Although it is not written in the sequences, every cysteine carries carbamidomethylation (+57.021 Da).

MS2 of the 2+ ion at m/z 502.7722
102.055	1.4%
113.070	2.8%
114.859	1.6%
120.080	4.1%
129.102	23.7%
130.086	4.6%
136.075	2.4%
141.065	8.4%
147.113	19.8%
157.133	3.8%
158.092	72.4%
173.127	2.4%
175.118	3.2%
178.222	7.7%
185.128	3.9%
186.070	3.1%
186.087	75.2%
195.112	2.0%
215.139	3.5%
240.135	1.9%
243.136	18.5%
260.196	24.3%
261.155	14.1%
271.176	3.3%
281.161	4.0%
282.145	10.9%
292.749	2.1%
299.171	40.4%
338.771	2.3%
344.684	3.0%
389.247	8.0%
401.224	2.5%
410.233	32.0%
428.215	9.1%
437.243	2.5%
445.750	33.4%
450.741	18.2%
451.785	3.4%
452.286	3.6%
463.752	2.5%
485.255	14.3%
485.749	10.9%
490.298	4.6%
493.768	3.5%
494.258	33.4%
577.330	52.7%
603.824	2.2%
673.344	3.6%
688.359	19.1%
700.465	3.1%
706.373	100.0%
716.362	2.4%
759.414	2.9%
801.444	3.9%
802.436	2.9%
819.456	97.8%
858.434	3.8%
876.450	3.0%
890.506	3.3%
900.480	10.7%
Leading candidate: NALESTKNK (0.99)
Precursor error: +0.0 ppm; Matched intensity: 82%; Bond coverage: 8 of 8; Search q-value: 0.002; Measured neutral mass: 1003.530 Da; Order taken from the database: none
What each peak is:
- 706.373: y_6
- 819.456: y_7
- 186.087: b_2
- 158.092: a_2
- 577.330: y_5
- 299.171: b_3
- 445.750: y_8++
- 494.258: p-NH3++
- 410.233: y_7++
- 129.102: y_1-H2O
- 147.113: y_1
- 688.359: y_6-H2O
- 243.136: int. LE
- 261.155: y_2
- 282.145: b_3-NH3
- 428.215: b_4
- 389.247: y_3
- 130.086: y_1-NH3
- 490.298: y_4
- 281.161: b_3-H2O
- 801.444: y_7-H2O
- 185.128: int. AL
- 157.133: int. AL-CO
- 858.434: b_8
- 493.768: p-H2O++
- 215.139: int. LE-CO
- 271.176: a_3
- 344.684: y_6-H2O++
- 802.436: y_7-NH3
- 401.224: y_7-H2O++
- 102.055: immonium E

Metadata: The sample: run type: standard; material: synthetic tryptic peptide pool. Mass spectrometer: Orbitrap Fusion ETD. Fragmentation method: HCD. Sample: chemically synthesised peptides.